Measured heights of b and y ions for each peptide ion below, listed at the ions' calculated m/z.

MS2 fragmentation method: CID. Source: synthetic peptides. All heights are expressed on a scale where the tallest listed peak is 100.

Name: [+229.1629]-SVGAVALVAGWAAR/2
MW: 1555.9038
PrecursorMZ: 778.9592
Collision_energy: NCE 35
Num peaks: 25
317.202 20 b1
416.271 13 b2
457.764 2 y9++
473.292 21 b3
503.272 5 y4
542.817 5 y11++
544.329 37 b4
560.294 10 y5
620.862 7 y13++
631.331 42 y6
643.398 100 b5
714.435 42 b6
730.399 21 y7
827.519 41 b7
843.484 21 y8
914.521 48 y9
926.587 27 b8
997.624 14 b9
1013.589 27 y10
1054.646 17 b10
1084.626 15 y11
1141.648 54 y12
1240.725 28 b11
1311.762 4 b12
1382.799 11 b13

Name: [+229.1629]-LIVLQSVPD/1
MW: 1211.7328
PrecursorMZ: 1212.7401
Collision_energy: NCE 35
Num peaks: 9
343.254 10 b1
456.338 20 b2
555.407 40 b3
668.491 40 b4
757.409 10 y7
796.549 90 b5
883.581 70 b6
982.650 100 b7
1079.703 40 b8

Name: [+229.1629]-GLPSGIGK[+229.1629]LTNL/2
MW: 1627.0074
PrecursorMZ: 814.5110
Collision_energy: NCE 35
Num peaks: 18
287.192 17 b1
400.276 38 b2
497.328 2 b3
566.350 1 y9++
584.361 29 b4
614.877 7 y10++
641.382 38 b5
671.419 6 y11++
691.942 28 b10++
748.964 100 b11++
754.466 12 b6
874.556 18 y6
987.640 4 y7
1044.661 9 y8
1131.693 5 y9
1168.745 1 b8
1228.746 75 y10
1341.830 4 y11

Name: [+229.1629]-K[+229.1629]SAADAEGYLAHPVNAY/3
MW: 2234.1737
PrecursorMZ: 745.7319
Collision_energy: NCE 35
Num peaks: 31
337.734 2 b2++
367.161 3 y3
373.252 3 b3++
408.771 3 b4++
466.230 74 y4
501.803 8 b6++
552.777 5 y10++
563.282 39 y5
566.324 18 b7++
594.835 30 b8++
652.817 16 y12++
676.367 52 b9++
700.341 8 y6
710.331 2 y13++
732.909 23 b10++
768.427 97 b11++
771.378 3 y7
816.534 2 b4
836.957 100 b12++
884.462 3 y8
885.483 3 b13++
931.561 5 b5
935.017 7 b14++
992.039 2 b15++
1027.557 7 b16++
1104.547 5 y10
1131.641 2 b7
1304.627 8 y12
1351.726 2 b9
1464.810 2 b10
1535.847 11 b11

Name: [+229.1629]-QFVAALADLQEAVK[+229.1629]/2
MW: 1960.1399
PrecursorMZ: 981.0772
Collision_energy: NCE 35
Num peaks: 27
358.229 19 b1
376.276 49 y1
475.344 12 y2
505.297 37 b2
546.381 27 y3
604.366 38 b3
643.880 2 y10++
675.424 45 y4
679.398 4 y11++
728.932 5 y12++
746.440 50 b5
803.482 24 y5
859.524 52 b6
916.567 100 y6
930.561 60 b7
1031.593 29 y7
1045.588 65 b8
1102.631 34 y8
1158.672 13 b9
1215.715 30 y9
1286.752 42 y10
1357.789 47 y11
1415.773 17 b11
1456.857 24 y12
1486.810 14 b12
1585.879 24 b13
1603.926 14 y13